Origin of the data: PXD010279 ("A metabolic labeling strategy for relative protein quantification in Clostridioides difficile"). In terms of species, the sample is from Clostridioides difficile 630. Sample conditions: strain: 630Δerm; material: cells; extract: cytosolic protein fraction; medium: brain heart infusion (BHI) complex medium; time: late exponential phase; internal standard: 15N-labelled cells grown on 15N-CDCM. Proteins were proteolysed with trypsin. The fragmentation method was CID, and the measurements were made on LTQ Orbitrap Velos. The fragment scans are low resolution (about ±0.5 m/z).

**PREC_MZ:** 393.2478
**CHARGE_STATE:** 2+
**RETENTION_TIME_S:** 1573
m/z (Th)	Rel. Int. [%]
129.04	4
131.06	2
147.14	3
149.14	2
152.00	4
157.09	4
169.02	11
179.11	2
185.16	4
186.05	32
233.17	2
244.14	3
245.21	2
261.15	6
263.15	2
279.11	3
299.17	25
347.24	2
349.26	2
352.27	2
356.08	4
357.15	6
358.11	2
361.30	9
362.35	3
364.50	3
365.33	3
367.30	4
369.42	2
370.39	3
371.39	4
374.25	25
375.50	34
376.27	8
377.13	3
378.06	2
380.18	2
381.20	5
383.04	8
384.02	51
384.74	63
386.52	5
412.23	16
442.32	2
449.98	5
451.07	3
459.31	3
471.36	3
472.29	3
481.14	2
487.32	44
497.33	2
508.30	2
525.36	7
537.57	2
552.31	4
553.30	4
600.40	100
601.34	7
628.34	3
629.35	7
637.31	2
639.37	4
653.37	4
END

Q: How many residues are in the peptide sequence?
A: Its length is 7 residues.

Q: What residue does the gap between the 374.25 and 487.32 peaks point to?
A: Here the gap is 113.07, a match for leucine or isoleucine (L/I) with its residue mass of 113.08.

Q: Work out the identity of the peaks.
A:
y5 600.40
precursor-H2O++ 384.02
y4 487.32
b2 186.05
y3 374.25
b3 299.17
b4 412.23
b2-NH3 169.02
y5 isotope 601.34
b5 525.36
y2 261.15
b6 639.37
y1 147.14
b5-NH3 508.30

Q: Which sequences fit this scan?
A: GQLIINK
Confidence in the match: 99%

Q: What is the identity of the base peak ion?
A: The signal at m/z 600.40 corresponds to y5, namely the last 5 residues (LIINK), charge 1+.

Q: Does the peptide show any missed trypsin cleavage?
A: Missed cleavages: none.

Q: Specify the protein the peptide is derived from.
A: Molybdopterin molybdenumtransferase (moeA, Q18AT6), residues 138 to 144.

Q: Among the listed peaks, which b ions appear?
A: b2, b3, b4, b5 and b6.